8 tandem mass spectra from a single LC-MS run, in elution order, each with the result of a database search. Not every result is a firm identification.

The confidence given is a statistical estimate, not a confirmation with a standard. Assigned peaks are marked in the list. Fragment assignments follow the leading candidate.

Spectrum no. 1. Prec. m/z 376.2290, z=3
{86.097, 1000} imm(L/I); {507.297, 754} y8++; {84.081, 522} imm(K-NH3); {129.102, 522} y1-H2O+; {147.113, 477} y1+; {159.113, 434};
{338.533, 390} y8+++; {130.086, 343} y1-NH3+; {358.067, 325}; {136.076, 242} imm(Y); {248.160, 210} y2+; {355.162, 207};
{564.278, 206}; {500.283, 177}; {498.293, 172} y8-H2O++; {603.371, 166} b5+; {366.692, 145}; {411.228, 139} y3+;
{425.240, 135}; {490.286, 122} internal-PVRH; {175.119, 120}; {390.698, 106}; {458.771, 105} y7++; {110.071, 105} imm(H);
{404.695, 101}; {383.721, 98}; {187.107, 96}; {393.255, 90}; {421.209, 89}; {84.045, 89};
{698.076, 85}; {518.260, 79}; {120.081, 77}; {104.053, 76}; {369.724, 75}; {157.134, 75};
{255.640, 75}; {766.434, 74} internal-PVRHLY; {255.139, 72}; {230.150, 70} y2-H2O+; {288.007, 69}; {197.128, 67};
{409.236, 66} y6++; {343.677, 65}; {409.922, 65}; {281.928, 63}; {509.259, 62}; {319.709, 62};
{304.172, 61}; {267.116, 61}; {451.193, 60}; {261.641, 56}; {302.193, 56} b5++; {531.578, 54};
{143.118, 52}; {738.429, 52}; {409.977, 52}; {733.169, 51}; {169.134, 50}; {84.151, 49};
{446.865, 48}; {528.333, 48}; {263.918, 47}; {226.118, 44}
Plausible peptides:
1) IPVRHLYTK, probability 0.98
Theoretical neutral mass: 1125.6659 Da
From protein: Heterogeneous nuclear ribonucleoprotein U (Hnrnpu, Q8VEK3)
Measured neutral mass: 1125.665 Da

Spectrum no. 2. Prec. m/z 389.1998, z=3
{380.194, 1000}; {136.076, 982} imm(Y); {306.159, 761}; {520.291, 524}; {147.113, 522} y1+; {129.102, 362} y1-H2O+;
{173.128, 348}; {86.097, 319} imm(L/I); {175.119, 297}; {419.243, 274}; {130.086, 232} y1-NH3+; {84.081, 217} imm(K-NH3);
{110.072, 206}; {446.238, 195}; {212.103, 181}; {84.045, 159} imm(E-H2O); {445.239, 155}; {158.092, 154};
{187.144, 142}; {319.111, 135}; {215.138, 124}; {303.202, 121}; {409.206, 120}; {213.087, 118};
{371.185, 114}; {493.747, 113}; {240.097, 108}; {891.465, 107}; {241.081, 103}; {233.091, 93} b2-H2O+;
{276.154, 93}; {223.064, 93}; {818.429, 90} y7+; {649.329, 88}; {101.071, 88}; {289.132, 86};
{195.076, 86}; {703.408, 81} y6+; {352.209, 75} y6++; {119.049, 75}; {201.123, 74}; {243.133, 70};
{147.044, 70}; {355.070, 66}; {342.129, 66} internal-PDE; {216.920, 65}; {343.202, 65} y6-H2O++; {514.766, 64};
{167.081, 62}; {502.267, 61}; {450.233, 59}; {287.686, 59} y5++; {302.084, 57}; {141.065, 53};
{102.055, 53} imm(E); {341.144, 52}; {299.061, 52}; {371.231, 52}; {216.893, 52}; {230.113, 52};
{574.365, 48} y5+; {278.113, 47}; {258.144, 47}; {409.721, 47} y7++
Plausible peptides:
1) YSPDEARSLK, probability 0.80
2) none of these, probability 0.20
Measured neutral mass: 1164.578 Da

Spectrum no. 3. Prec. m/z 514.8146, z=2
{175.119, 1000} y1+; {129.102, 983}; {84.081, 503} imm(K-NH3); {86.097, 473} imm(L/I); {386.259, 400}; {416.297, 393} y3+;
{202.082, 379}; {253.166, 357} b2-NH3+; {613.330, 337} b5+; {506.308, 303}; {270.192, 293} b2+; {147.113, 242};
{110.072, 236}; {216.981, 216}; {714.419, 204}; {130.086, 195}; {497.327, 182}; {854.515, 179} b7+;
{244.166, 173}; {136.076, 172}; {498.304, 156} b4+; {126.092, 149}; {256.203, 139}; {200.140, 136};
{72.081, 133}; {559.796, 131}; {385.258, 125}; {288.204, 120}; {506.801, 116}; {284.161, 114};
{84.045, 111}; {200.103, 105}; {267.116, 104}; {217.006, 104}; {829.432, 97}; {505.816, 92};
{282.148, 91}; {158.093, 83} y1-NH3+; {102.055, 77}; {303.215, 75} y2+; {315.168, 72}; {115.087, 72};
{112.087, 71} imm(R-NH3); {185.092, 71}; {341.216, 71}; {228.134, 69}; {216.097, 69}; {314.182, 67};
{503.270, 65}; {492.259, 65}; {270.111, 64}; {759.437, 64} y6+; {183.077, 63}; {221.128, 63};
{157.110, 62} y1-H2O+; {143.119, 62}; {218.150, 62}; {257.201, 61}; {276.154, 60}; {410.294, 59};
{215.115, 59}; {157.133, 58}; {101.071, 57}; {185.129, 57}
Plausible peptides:
1) IRDIDLKR, probability 0.65
2) none of these, probability 0.35
Measured neutral mass: 1027.615 Da

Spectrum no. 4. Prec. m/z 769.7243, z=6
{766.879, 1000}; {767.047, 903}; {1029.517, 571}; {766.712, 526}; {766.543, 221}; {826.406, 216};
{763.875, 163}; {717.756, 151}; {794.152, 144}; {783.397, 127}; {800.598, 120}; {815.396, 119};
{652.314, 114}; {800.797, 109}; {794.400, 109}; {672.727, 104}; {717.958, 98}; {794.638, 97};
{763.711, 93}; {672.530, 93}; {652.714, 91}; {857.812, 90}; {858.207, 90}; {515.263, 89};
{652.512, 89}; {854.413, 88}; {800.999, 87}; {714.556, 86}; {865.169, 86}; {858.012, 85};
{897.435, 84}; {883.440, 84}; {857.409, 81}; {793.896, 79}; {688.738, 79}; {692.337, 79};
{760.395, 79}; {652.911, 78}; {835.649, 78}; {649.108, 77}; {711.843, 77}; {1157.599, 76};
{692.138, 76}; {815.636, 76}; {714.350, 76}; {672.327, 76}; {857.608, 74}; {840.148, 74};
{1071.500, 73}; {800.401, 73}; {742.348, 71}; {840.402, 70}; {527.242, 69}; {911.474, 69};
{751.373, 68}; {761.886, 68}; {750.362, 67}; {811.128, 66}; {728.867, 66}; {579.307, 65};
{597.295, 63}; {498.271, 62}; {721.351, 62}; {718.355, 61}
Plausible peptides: unidentified
Measured neutral mass: 4612.302 Da

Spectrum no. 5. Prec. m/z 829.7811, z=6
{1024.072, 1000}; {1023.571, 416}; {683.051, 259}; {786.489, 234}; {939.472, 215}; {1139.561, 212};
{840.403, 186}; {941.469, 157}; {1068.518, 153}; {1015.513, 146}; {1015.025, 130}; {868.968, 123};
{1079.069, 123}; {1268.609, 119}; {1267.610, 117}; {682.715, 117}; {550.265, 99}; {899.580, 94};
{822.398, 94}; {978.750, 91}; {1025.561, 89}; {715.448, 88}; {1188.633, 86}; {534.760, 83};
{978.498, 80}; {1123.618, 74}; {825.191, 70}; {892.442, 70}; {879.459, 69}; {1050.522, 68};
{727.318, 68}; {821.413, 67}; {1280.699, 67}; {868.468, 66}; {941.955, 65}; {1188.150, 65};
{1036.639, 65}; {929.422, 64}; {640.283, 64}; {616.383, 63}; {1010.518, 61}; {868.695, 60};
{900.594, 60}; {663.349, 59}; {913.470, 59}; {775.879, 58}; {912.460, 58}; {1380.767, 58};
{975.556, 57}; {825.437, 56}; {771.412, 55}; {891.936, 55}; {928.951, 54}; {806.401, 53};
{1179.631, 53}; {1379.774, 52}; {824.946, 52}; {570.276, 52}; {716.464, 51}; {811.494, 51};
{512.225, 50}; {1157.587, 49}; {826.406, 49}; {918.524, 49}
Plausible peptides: unknown
Measured neutral mass: 4972.643 Da

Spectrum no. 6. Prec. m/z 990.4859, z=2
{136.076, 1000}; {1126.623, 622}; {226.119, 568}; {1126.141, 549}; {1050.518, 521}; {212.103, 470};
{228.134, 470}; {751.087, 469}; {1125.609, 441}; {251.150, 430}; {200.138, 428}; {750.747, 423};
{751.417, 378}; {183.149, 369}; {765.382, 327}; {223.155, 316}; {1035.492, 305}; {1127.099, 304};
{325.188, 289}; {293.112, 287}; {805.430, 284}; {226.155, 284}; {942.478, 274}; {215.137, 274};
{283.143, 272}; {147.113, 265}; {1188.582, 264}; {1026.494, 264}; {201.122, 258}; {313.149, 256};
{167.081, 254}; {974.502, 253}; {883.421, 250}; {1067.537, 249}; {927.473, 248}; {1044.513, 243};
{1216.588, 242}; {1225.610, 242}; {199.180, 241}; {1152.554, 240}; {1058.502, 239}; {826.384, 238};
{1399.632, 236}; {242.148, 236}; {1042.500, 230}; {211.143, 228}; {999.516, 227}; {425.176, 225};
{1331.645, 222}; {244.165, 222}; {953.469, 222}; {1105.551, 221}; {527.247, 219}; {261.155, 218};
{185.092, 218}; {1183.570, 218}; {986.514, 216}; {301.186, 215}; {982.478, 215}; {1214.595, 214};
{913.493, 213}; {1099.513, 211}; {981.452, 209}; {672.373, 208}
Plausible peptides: no reliable match
Measured neutral mass: 1978.957 Da

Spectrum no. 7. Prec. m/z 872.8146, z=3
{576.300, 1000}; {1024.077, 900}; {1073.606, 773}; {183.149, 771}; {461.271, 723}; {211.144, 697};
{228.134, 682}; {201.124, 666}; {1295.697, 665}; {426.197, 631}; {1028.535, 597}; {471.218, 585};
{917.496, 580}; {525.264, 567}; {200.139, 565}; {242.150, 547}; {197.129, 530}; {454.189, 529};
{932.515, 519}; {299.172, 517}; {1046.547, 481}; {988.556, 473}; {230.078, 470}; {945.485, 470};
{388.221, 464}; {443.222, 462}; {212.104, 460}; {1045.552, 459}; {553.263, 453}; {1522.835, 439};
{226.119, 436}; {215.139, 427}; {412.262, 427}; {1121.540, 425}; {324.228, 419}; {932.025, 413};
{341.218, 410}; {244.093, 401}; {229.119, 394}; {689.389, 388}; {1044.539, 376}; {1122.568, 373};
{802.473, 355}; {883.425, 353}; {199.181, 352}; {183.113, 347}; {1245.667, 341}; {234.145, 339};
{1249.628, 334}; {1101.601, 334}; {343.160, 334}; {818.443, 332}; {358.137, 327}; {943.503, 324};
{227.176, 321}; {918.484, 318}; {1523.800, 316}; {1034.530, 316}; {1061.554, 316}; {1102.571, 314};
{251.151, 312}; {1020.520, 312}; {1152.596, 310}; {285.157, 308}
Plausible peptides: no confident match
Measured neutral mass: 2615.422 Da

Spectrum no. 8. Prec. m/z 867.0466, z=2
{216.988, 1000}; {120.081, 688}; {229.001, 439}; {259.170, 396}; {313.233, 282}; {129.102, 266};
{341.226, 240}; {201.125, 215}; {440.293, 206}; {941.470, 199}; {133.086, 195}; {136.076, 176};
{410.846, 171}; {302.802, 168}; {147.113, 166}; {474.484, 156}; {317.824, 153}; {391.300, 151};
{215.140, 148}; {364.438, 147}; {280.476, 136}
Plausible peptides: no reliable match
Measured neutral mass: 1732.079 Da

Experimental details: The sample comes from Mus musculus. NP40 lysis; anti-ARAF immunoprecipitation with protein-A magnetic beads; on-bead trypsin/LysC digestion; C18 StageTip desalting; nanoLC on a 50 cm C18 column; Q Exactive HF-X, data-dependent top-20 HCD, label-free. Sample conditions: strain: NRAS-mutated mouse melanoma cells; material: cultured melanoma cells; medium: HAM F-12 with 10% fetal bovine serum; extract: anti-ARAF immunoprecipitation, on-bead tryptic digest. Proteolytic enzyme: trypsin. MS2 spectra: HCD, acquired on Q Exactive HF-X.